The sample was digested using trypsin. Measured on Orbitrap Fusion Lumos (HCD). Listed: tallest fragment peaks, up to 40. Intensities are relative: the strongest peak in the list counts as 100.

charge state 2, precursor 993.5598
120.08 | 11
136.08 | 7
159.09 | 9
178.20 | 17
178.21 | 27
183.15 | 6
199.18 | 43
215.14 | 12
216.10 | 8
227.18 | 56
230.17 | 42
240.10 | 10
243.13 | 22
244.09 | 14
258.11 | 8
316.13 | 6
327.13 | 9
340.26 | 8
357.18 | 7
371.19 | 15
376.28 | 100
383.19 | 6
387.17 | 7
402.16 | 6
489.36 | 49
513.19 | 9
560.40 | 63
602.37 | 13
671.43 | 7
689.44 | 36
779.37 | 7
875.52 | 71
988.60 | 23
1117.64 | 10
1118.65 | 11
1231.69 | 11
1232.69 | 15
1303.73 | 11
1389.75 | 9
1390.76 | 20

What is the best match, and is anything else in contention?
LLLEQSANEIWEAIK[TMT6plex]
Confidence: 0.99

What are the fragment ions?
mz,ion
159.09,imm(W)
199.18,a2
215.14,int LE-28
216.10,int QS
227.18,b2
230.17,intact tag
240.10,int EQ-18
243.13,int LE
244.09,int NE
258.11,int EQ
316.13,int WE
340.26,b3
357.18,int NEI
371.19,int LEQ
376.28,y1
387.17,int WEA
402.16,int SANE
489.36,y2
560.40,y3
671.43,y4-18
689.44,y4
875.52,y5
988.60,y6
1117.64,y7
1118.65,y7 13C
1231.69,y8
1232.69,y8 13C
1389.75,y10

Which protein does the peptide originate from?
Ubiquitin-like modifier-activating enzyme ATG7 (Atg7, Q9D906), residues 99 to 113.

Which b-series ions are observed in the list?
b2 and b3.

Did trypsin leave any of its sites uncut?
Missed cleavages: none.

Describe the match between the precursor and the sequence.
The deviation from the calculated m/z of 993.5591 is +0.7 ppm.